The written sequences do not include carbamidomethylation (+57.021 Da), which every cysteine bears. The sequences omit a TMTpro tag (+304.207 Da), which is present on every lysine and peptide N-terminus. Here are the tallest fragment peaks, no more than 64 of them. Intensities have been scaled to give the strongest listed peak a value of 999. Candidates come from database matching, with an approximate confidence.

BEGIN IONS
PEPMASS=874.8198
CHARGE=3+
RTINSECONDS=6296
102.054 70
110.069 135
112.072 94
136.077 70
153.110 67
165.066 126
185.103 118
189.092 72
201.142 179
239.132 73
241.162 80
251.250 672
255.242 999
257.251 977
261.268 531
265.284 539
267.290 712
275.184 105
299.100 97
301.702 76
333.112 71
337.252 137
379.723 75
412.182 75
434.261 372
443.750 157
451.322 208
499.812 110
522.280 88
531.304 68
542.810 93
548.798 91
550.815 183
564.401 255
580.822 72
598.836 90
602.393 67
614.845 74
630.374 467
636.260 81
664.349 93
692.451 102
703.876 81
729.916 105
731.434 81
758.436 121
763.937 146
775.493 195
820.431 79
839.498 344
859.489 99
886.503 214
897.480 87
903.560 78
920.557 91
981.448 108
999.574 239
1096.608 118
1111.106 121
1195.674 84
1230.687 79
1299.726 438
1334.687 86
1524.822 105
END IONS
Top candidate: EPVQQLTQAQVEQM[Oxidation]QLK [almost certain, 99%]
Chemical formula: C101[13C]14H194N26[15N]4O36S | Precursor error: +1.2 ppm | Bond coverage: 13 of 16 | Residues whose order the peaks leave open: T7-A9, E12-Q13
What each peak is:
| m/z | ion |
|---|---|
| 630.374 | b3 |
| 1299.726 | b9 |
| 434.261 | b1 |
| 839.498 | y4 |
| 564.401 | y2 |
| 999.574 | b6 |
| 886.503 | b5 |
| 451.322 | y1 |
| 758.436 | b4 |
| 1096.608 | y6 |
| 692.451 | y3 |
| 548.798 | y6^2+ |
| 1195.674 | y7 |
| 903.560 | y5-64 |
| 102.054 | E immonium |
| 531.304 | b2 |
| 602.393 | a3 |

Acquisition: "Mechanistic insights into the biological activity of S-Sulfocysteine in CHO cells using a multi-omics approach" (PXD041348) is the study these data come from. Species: Cricetulus griseus. Conditions of this sample: run type: fraction series; strain: CHO-K1 GS; material: cells; extract: tryptic peptides, high pH reversed-phase fraction; fraction: fraction 3. Proteins were cut into peptides with trypsin. MS instrument: timsTOF Pro.